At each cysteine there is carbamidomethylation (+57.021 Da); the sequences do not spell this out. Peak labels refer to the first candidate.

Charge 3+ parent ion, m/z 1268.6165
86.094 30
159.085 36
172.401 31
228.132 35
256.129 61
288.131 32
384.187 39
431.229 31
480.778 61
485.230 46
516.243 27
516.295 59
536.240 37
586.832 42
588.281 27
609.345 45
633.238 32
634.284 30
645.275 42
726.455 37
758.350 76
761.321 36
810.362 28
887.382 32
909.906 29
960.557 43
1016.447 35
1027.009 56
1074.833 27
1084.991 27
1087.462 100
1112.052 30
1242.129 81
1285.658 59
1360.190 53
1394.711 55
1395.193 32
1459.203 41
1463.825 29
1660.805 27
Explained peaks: {"726.455": "y(8)", "960.557": "y(10)", "480.778": "y(10)++", "516.295": "y(11)++", "609.345": "y(12)++", "1463.825": "y(14)", "1027.009": "y(19)++", "1112.052": "y(21)++", "1242.129": "y(23)++", "1285.658": "y(24)++", "1394.711": "y(26)++", "1459.203": "y(27)++", "256.129": "b(2)", "384.187": "b(3)", "485.230": "b(4)", "645.275": "b(5)", "758.350": "b(6)", "887.382": "b(7)", "1016.447": "b(8)", "1087.462": "b(9)", "228.132": "a(2)", "431.229": "internal-PYGI", "86.094": "immonium L/I"}
Call: (fo)-NIQTCLEEAFSPYGISDWNSVFWAPHPGGAAIIK (fairly high, 90%)
Modifications: formylation on the N-terminus
Formula: C175H251N43O51S
Monoisotopic mass: 3802.8090 Da
Backbone bonds with an ion: 17 of 33
Protein match: Stilbene synthase 4 (STS4, A0A1B2LQU7)
Position in protein: 286-319
Measured neutral mass: 3802.828 Da

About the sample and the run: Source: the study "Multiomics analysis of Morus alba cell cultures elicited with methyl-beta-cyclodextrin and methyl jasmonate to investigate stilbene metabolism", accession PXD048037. Sample source (organism): Morus alba. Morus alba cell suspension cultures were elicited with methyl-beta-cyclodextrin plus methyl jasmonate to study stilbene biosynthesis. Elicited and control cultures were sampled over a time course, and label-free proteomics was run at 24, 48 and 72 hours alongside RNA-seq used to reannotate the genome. Conditions of this sample: material: suspension culture cells; extract: total protein, phenol extraction, tryptic digest; time: 24 h. Digestion enzyme: trypsin. Instrument: 6550 iFunnel Q-TOF LC/MS; fragmentation: CID.